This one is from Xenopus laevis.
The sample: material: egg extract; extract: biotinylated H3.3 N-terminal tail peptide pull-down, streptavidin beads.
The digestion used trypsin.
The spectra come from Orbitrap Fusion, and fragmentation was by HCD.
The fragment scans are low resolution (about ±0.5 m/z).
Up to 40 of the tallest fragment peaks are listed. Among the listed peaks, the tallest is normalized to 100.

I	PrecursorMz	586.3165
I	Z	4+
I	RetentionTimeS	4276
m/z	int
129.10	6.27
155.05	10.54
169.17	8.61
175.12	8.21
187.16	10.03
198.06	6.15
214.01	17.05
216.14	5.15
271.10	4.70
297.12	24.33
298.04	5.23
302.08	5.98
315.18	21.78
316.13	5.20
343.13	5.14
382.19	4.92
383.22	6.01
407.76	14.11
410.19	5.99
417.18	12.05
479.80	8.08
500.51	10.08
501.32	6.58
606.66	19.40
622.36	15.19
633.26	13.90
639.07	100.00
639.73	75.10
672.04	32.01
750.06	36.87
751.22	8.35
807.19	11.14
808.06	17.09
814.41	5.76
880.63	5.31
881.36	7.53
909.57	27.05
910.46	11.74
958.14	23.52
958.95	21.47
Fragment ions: 175.12 = y1 +R, 343.13 = y6++, 814.41 = y7 +E, 407.76 = y7++, 622.36 = y11++, 750.06 = y14++ +GVV, 500.51 = y14+++, 807.19 = y15++ +D, 881.36 = y16++ +F, 909.57 = y17++ +G, 606.66 = y17+++, 958.14 = y18++ +P, 639.07 = y18+++, 214.01 = b2 +VN, 315.18 = b3 +T, 297.12 = b3-H2O, 410.19 = b4-H2O, 672.04 = y12++ or b13++
Best candidate: VNTIPGFDGVVKDADEAVRIAR
Confidence: 99%
Calculated mass: 2341.2390 Da
Precursor error: -0.9 ppm
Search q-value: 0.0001
Source protein: Propionyl-CoA carboxylase alpha chain, mitochondrial (pcca.L, A0A1L8HH71)
Observed mass: 2341.237 Da